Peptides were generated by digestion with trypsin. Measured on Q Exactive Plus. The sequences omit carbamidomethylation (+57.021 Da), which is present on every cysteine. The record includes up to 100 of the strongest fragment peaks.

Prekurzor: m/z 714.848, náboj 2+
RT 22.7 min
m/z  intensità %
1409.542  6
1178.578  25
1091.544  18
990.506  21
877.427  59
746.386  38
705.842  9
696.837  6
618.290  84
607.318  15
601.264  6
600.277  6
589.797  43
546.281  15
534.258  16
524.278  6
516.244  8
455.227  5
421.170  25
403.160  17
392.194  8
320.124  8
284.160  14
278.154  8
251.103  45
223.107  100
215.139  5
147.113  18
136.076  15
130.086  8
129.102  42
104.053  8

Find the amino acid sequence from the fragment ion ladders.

Neutral precursor mass: 1427.681 Da, from m/z 714.848 at charge 2+.

We read the y series from the C-terminus, starting from water plus a proton (19.018):
y1 147.113: +128.095 = K
y2 278.154: +131.041 = M
y3 392.194: +114.040 = N
y5 618.290: +226.096 = a gap consistent with E + P
y6 746.386: +128.096 = K
y7 877.427: +131.041 = M
y8 990.506: +113.079 = L/I
y9 1091.544: +101.038 = T
y10 1178.578: +87.034 = S
Intact peptide (MH+) less the final y ion: 250.11 = a gap consistent with S + Y

So far the sequence reads <gap 250.11>STLMK<gap 226.096>NMK, with masses in place of the unread parts. Read L as L or I.

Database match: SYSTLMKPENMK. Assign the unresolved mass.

250.11 = SY (calculated 250.095)
226.096 = PE (calculated 226.095)
The peptide's calculated mass is 1427.679 Da.

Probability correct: 99%
Ion assignments: {"104.053": "imm M", "129.102": "y1-H2O", "130.086": "y1-NH3", "136.076": "imm Y", "147.113": "y1", "215.139": "internal TL", "223.107": "a2", "251.103": "b2", "278.154": "y2", "320.124": "b3-H2O", "392.194": "y3", "421.170": "b4-H2O", "534.258": "b5-H2O", "546.281": "y9(2+)", "589.797": "y10(2+)", "600.277": "y5-H2O", "601.264": "y5-NH3", "618.290": "y5", "705.842": "precursor-H2O(2+)", "746.386": "y6", "877.427": "y7", "990.506": "y8", "1091.544": "y9", "1178.578": "y10"}